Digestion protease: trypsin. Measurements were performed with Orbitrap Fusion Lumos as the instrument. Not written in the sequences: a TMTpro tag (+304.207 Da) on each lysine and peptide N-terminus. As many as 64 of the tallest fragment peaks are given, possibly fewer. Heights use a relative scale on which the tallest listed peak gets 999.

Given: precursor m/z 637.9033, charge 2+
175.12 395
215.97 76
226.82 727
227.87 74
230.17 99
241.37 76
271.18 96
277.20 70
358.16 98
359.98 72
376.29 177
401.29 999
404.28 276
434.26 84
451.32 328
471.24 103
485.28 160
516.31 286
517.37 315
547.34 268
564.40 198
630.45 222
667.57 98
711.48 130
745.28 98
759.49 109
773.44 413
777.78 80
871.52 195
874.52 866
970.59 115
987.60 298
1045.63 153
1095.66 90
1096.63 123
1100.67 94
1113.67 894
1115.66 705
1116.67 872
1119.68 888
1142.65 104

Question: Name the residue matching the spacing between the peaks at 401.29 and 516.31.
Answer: Between the peaks lies a gap of 115.02, matching asparagine (N) with deamidation, for which the residue mass is 115.03.

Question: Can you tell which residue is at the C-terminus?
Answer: It is arginine (R).

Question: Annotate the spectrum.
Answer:
* 175.12 = y1
* 401.29 = y3
* 516.31 = y4
* 871.52 = y7
* 404.28 = b1
* 517.37 = b2
* 630.45 = b3
* 759.49 = b4
* 874.52 = b5
* 987.60 = b6
* 271.18 = y2-NH3
* 376.29 = a1
* 358.16 = int LEN(deam)
* 471.24 = int LLEN(deam)

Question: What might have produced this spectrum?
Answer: VLLEN(deam)LLR, confident, 99%

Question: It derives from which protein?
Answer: Aconitate hydratase (acnA, Q6MIH9), residues 44 to 51.